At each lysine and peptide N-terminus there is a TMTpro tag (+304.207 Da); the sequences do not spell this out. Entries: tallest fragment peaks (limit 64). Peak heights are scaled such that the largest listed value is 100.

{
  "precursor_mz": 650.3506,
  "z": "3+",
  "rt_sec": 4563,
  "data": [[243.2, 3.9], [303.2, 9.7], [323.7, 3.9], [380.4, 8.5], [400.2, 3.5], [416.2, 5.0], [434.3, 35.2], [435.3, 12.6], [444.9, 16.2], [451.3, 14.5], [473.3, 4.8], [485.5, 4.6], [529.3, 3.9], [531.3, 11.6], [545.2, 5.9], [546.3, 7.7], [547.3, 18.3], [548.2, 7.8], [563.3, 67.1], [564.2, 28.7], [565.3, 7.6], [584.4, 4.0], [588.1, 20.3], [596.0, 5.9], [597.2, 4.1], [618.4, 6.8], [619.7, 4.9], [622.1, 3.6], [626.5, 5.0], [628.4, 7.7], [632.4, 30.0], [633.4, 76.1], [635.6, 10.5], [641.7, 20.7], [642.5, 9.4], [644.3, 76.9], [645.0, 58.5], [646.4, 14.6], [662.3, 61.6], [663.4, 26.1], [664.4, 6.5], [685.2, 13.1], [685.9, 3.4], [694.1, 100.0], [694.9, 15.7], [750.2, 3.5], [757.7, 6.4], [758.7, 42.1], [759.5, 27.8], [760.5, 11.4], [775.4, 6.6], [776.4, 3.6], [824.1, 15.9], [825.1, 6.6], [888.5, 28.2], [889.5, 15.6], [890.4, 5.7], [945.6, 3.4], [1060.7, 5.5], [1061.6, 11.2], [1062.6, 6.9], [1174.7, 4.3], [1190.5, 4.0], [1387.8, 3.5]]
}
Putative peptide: ELVLEGDNLVEMQR - 99%
Chemical formula: C77[13C]7H142N20[15N]2O28S
Precursor mass error: +2.0 ppm
Share of listed intensity explained: 55%
Cleavages seen: 10 of 13
Organism: Drosophila melanogaster
Measured neutral mass: 1948.030 Da
Residues whose order the peaks leave open: E1-L2, E11-M12, Q13-R14
Assignments:
- 303.2: y2
- 380.4: b4^2
- 416.2: y3-18
- 434.3: y3 or b1
- 444.9: b5^2 or y7^2
- 529.3: b2-18
- 545.2: y4-18
- 547.3: b2
- 548.2: b2+i
- 563.3: y4
- 564.2: y4+i
- 588.1: b8^2
- 596.0: y10^2
- 618.4: a3
- 628.4: b3-18
- 635.6: b9-18^2
- 646.4: b3
- 662.3: y5
- 663.4: y5+i
- 694.1: b10^2
- 758.7: y13^2 or b11^2
- 775.4: y6
- 776.4: y6+i
- 824.1: b12^2
- 888.5: b5 or b13^2
- 945.6: b6
- 1060.7: b7
- 1061.6: y9
- 1062.6: y9+i
- 1174.7: b8
- 1190.5: y10

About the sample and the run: The sample was obtained from Drosophila melanogaster. Sample details: material: larval brain; extract: streptavidin pull-down of biotinylated proteins. Peptides were generated by digestion with trypsin. Instrument = Orbitrap Fusion Lumos; fragmentation = CID. Fragment masses are of low resolution, good to about 0.5 m/z.